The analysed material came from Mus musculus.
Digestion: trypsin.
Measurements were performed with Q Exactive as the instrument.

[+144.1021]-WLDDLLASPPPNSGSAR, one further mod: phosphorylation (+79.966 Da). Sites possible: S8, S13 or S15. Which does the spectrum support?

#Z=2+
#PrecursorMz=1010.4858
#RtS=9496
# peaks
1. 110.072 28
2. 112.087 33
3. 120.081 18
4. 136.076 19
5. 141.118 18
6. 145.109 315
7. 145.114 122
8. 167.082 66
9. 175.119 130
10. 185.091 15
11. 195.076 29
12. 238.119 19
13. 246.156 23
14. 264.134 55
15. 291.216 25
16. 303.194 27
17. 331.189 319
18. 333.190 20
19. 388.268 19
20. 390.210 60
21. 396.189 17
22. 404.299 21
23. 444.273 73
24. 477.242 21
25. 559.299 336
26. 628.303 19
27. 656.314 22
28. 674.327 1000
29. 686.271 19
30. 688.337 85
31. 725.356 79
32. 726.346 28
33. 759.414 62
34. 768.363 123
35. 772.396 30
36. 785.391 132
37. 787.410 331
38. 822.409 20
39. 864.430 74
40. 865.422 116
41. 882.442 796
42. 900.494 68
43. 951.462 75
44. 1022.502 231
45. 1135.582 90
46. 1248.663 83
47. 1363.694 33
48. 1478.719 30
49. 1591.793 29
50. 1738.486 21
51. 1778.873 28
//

Site assignment: S8 ([+144.1021]-WLDDLLAS[+79.9663]PPPNSGSAR). For y7 at 688.337, y8 at 785.391 and y9 at 882.442, S8 gives a match and placement on S13 gives none. Supporting ion data: y7 at 688.337, y8 at 785.391 and y9 at 882.442. Fit: S8, not S15.

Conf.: high
Peaks accounted for: 112.087 immonium R-NH3 | 145.109 intact tag | 175.119 y1 | 246.156 y2 | 303.194 a1 | 331.189 b1 | 333.190 y3 | 390.210 y4 | 396.189 PPNS internal | 444.273 b2 | 477.242 y5 | 559.299 b3 | 656.314 b4-H2O | 674.327 b4 | 688.337 y7 | 759.414 a5 | 768.363 y8-NH3 | 785.391 y8 | 787.410 b5 | 864.430 y9-H2O | 865.422 y9-NH3 | 882.442 y9 | 900.494 b6 | 951.462 y10-H3PO4 | 1022.502 y11-H3PO4 | 1135.582 y12-H3PO4 | 1248.663 y13-H3PO4 | 1363.694 y14-H3PO4 | 1478.719 y15-H3PO4